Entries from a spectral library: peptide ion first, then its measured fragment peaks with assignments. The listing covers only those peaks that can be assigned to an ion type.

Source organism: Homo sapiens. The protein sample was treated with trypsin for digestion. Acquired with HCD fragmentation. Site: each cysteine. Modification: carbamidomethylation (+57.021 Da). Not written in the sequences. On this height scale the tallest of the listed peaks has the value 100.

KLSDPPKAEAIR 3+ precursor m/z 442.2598
175.120 : 57 (y1); 226.154 : 23 (internal PK); 359.237 : 26 (y3); 392.739 : 82 (y7++); 427.223 : 38 (b4-NH3)
444.247 : 100 (b4); 488.279 : 30 (y4); 559.321 : 98 (y5); 598.832 : 26 (y11++); 599.333 : 37 (y11++ iso1)
687.417 : 47 (y6); 784.470 : 82 (y7); 881.518 : 12 (y8)
Probability correct: 99%